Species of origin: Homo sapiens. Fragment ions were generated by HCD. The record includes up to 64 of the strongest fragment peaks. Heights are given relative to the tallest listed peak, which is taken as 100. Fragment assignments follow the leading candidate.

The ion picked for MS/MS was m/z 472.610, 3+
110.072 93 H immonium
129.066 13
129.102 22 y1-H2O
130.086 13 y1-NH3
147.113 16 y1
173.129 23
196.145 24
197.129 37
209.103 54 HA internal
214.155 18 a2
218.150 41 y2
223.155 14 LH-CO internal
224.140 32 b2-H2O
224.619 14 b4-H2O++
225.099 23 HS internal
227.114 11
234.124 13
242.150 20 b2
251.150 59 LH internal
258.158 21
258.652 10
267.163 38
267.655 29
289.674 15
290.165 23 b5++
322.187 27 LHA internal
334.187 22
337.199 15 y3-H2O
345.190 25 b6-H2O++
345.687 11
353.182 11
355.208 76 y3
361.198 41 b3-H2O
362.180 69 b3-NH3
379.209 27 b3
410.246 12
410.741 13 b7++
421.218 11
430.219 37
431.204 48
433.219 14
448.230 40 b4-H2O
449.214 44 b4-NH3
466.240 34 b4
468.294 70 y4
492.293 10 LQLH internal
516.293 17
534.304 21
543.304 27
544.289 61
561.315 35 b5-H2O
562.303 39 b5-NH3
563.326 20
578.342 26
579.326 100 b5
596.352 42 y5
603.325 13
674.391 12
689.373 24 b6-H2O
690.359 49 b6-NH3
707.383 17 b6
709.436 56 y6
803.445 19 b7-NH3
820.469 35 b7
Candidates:
  QLHSIQLQLHAK (99%)
Mods: none | Molecular formula: C63H106N20O17 | Intensity explained: 69% | Measured neutral mass: 1414.808 Da